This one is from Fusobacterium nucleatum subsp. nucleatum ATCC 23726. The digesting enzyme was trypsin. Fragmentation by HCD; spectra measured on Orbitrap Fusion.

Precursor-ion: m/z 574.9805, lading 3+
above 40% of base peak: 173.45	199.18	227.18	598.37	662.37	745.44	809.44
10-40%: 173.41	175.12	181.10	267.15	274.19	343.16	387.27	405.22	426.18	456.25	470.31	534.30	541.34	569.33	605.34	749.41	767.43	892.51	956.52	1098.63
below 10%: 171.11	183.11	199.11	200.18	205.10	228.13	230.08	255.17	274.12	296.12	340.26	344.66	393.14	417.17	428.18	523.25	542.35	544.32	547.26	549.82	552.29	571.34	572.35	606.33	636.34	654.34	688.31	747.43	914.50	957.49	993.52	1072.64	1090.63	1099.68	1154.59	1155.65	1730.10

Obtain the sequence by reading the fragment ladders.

Since the precursor at m/z 574.9805 has charge 3+, its neutral mass is 1721.920 Da.

y series, C-terminal end first, starting from the mass of water plus a proton (19.018):
y1 175.12: +156.10 = R
y2 274.19: +99.07 = V
y3 387.27: +113.08 = L/I
y4 534.30: +147.03 = M(+15.99)
y5 605.34: +71.04 = A
y6 662.37: +57.03 = G
y7 809.44: +147.07 = F
y8 956.52: +147.08 = F
Remainder from the last y ion to MH+: 766.41 = a gap that this step does not resolve

b series (read from the N-terminus; start 1.007, a proton):
b2 227.18: +226.17 = perhaps L/I + L/I
b3 340.26: +113.08 = L/I
b5 569.33: +229.07 = perhaps D + N (order unknown)
b7 767.43: +198.10 = perhaps P + T (order unknown)
b8 914.50: +147.07 = F

Putting the steps together: <gap 226.17>L<gap 229.07><gap 198.10>FFGAM(ox)LVR. This is not a full sequence. L = Leu or Ile.

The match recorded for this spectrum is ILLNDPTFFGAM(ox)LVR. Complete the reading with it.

The gap of 226.17 is IL, calculated 226.168.
The gap of 229.07 is ND, calculated 229.070.
The gap of 198.10 is PT, calculated 198.100.
The peptide's calculated mass is 1721.917 Da.

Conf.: 99%
Fragment matches: {"y1": 175.12, "a2": 199.18, "a2 isotope": 200.18, "b2": 227.18, "int. LN": 228.13, "int. ND": 230.08, "y2": 274.19, "b3": 340.26, "int. LND": 343.16, "y3": 387.27, "y7^2": 405.22, "int. NDPT": 428.18, "int. LLND": 456.25, "y4-CH4SO": 470.31, "y4": 534.30, "b5": 569.33, "y6-CH4SO": 598.37, "y5": 605.34, "y6": 662.37, "y7-CH4SO": 745.44, "b7-H2O": 749.41, "b7": 767.43, "y7": 809.44, "y8-CH4SO": 892.51, "b8": 914.50, "y8": 956.52, "y10": 1154.59}